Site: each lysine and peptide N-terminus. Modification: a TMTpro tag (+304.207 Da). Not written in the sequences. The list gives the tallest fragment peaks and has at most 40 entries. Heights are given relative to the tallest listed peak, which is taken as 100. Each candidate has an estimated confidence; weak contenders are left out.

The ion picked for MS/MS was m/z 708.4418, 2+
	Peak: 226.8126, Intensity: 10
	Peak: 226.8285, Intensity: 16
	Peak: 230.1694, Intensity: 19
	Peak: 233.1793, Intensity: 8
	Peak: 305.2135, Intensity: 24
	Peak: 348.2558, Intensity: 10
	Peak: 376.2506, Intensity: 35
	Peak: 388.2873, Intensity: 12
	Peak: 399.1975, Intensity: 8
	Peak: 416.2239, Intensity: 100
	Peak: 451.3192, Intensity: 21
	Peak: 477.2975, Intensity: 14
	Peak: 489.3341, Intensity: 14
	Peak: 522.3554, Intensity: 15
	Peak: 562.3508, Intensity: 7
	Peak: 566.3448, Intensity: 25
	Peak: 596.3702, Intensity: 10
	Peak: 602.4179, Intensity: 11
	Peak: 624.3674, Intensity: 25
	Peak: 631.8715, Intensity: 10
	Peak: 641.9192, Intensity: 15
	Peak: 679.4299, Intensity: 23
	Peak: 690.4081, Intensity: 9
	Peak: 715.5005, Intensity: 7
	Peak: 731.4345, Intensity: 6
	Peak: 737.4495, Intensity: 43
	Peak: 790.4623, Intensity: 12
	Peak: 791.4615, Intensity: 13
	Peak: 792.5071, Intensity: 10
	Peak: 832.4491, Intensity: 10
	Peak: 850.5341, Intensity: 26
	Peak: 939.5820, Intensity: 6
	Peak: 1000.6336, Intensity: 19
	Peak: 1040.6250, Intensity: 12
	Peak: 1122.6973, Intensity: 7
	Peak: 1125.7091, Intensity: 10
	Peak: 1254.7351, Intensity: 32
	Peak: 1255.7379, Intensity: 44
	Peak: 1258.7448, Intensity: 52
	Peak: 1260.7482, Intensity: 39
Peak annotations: whole tag (305.21) | a1 (348.26) | b1 (376.25) | b2 (477.30) | y2 (566.34) | a3 (596.37) | b3 (624.37) | b6²⁺ (641.92) | y3 (679.43) | b4 (737.45) | y4 (792.51) | b5 (850.53) | y5 (939.58) | y6 (1040.63)
Candidate peptides:
- ATFLLKD	confident
Formula: C54[13C]14H112N10[15N]4O17 | Explained intensity: 35% | Bonds covered: 6 of 6 | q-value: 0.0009 | Source protein: Putative DNA alkylation repair enzyme (Bd1342, Q6MNB7) | Protein's organism: Bdellovibrio bacteriovorus | Stretches of unproven order: none

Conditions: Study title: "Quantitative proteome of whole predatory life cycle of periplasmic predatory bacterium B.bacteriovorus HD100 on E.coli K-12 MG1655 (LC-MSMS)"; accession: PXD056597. The biological material was derived from Bdellovibrio bacteriovorus HD100. Experimental condition: strain: HD100 and K-12 MG1655; material: cell pellet; genotype: wild type; medium: Ca/HEPES buffer. Proteolysis was carried out with trypsin. Data acquired on Orbitrap Fusion Lumos.